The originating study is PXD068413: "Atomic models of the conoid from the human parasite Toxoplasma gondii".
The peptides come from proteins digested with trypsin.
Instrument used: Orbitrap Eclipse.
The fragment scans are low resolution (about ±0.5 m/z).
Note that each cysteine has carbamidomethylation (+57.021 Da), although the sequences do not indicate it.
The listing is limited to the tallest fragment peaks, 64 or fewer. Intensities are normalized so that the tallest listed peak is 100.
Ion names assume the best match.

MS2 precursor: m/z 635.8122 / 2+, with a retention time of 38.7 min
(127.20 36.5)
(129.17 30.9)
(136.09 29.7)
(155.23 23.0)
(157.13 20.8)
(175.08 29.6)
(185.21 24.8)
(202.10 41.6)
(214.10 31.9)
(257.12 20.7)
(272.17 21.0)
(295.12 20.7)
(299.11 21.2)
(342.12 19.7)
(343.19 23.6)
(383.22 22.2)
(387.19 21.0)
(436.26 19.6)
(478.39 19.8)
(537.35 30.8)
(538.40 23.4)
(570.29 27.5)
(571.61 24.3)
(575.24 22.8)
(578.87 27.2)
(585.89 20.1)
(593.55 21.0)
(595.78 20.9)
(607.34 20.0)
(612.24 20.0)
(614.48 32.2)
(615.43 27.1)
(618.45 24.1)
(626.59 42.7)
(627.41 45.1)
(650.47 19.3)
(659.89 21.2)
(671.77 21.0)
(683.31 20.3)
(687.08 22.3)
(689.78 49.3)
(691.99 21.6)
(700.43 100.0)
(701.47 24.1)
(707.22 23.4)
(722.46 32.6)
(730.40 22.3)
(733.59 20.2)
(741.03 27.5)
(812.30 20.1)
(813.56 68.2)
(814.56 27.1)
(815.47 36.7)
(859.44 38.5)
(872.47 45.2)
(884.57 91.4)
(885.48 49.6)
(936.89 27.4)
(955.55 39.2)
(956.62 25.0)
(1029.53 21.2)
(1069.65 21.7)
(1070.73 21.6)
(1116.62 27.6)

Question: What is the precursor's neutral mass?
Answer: 1269.610 Da; that is (m/z − 1.00728) times 2.

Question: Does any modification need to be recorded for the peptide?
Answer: No, none.

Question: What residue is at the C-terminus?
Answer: R (arginine).

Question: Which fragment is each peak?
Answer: 700.43 is y5, 884.57 is y7, 813.56 is y6, 885.48 is y7 M+1, 626.59 is parent-H2O(2+), 202.10 is b2, 955.55 is y8, 537.35 is y4, 136.09 is imm Y, 175.08 is y1, 814.56 is y6 M+1, 956.62 is y8 M+1, 185.21 is b2-NH3, 701.47 is y5 M+1, 1069.65 is y9, 299.11 is b3-NH3, 387.19 is b4, 157.13 is y1-H2O, 478.39 is y8(2+)

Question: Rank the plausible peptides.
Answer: SNNAAIYQFSR (prob. 99%)

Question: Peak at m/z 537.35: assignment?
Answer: Identity of m/z 537.35: y4 - the last 4 residues (QFSR), charge 1+.

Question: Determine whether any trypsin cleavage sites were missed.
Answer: No, none.

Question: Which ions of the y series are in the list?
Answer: y1, y4, y5, y6, y7, y8 and y9.